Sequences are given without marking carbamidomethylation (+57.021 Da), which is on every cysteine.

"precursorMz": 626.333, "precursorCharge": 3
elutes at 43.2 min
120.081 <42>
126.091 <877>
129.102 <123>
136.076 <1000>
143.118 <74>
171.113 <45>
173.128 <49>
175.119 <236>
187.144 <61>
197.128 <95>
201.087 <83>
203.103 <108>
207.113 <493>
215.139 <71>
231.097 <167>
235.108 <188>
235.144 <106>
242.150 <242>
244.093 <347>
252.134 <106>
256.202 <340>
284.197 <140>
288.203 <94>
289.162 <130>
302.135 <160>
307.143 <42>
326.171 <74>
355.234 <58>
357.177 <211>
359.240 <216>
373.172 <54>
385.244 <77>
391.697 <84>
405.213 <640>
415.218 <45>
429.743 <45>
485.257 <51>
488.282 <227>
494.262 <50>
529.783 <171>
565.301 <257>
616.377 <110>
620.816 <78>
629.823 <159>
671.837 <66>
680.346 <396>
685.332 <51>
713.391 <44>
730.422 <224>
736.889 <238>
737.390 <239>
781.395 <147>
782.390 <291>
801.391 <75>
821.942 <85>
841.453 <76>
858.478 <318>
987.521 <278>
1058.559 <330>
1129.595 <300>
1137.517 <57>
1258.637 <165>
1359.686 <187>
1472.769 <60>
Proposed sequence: YAK[Acetyl]LTEAAEQNKEAIR - toss-up or [Acetyl]-YAKLTEAAEQNKEAIR - toss-up
The fragments leave the site open.
From protein: Neurofilament medium polypeptide (NEFM, P07197); Position in protein: 296-311; Species: Homo sapiens; Precursor neutral mass: 1875.977 Da
Explained peaks, taking the likeliest candidate: [(126.091, "imm(K(ac)-NH3)"), (136.076, "imm(Y)"), (143.118, "imm(K(ac))"), (175.119, "y1"), (187.144, "int LT-CO"), (197.128, "int LT-H2O"), (201.087, "int EA"), (203.103, "int TE-CO"), (207.113, "a2"), (215.139, "int LT"), (231.097, "int TE"), (235.108, "b2"), (242.150, "int AK[Acetyl]"), (256.202, "int K[Acetyl]L-CO"), (284.197, "int K[Acetyl]L"), (288.203, "y2"), (302.135, "int TEA"), (355.234, "int AK[Acetyl]L"), (359.240, "y3"), (373.172, "int TEAA"), (385.244, "int K[Acetyl]LT"), (405.213, "b3"), (415.218, "int LTEA"), (429.743, "y7++"), (485.257, "y8-H2O++"), (488.282, "y4"), (494.262, "y8++"), (529.783, "y9++"), (565.301, "y10++"), (616.377, "y5"), (620.816, "y11-H2O++"), (629.823, "y11++"), (671.837, "y12-NH3++"), (680.346, "y12++"), (713.391, "y6-NH3"), (730.422, "y6"), (736.889, "y13++"), (737.390, "y13++ isotope"), (821.942, "y14++"), (841.453, "y7-NH3"), (858.478, "y7"), (987.521, "y8"), (1058.559, "y9"), (1129.595, "y10"), (1258.637, "y11"), (1359.686, "y12"), (1472.769, "y13")]

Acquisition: This one is from Homo sapiens. The sample: clinical group: histologically normal; time: adult; material: spinal cord; extract: basic reversed-phase peptide fractionation; method: basic reversed-phase fractionation, LTQ Orbitrap Elite; fraction: 02. Cleavage enzyme: trypsin. Tandem mass spectra were obtained by HCD.